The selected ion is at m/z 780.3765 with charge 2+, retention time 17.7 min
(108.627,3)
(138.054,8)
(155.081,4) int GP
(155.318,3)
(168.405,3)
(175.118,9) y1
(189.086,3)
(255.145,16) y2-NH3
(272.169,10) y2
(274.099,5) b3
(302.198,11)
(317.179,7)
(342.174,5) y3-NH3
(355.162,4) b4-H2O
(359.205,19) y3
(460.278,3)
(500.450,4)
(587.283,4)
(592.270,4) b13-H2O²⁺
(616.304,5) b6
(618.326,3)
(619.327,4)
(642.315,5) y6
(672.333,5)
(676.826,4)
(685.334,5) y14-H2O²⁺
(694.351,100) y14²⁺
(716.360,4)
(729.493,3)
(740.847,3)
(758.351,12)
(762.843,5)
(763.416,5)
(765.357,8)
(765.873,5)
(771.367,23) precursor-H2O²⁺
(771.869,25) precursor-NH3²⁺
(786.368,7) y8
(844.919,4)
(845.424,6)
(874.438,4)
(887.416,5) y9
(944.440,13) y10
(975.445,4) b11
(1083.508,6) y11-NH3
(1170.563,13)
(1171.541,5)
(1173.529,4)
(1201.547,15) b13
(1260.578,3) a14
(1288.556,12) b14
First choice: GDTVSRGTGSGPESPR
ID confidence: 99%
PTMs: none | Molecular formula: C61H102N22O26 | Precursor mass error: +3.1 ppm | Intensity explained: 68% | Bonds covered: 10 of 15 | Observed mass: 1558.738 Da | Order not shown by the fragments: G1-D2, V4-R6, G9-S10, P12-E13

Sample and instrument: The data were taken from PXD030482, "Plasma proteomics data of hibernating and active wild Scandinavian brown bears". Species sampled: Ursus arctos arctos. Sample details: material: blood plasma (EDTA); extract: 50K MWCO filter permeate. Protease: trypsin. Tandem mass spectra were obtained on Q Exactive HF by means of HCD fragmentation.